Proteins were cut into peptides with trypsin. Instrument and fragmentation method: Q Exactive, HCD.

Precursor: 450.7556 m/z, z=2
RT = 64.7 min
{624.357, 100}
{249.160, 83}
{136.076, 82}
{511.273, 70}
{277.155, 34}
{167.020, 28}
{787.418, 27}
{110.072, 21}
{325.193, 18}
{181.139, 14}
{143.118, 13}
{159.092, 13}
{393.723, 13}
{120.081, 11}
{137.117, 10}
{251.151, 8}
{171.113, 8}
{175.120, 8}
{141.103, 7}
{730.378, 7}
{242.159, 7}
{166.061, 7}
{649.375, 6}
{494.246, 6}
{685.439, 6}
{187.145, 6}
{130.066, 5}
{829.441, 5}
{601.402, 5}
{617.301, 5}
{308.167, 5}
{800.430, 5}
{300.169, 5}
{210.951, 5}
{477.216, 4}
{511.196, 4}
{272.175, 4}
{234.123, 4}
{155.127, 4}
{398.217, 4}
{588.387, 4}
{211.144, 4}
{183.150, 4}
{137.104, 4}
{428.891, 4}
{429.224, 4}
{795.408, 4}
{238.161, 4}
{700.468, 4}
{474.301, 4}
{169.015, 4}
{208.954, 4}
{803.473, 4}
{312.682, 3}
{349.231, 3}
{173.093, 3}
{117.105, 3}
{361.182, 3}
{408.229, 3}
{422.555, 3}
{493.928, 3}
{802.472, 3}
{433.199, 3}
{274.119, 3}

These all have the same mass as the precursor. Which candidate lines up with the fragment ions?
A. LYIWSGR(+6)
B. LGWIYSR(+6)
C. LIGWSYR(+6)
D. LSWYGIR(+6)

Answer: A
The b and y ions that match come to 8 for A, 3 for B, 2 for C and 2 for D.

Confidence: firm
Explained peaks: y5+ = 624.357, a2+ = 249.160, Y immonium = 136.076, y4+ = 511.273, b2+ = 277.155, y6+ = 787.418, y3+ = 325.193, y1+ = 181.139, W immonium = 159.092, y4-NH3+ = 494.246, y3-NH3+ = 308.167, int(IW) = 300.169, int(IW-CO) = 272.175, y2+ = 238.161, y5++ = 312.682, int(WS) = 274.119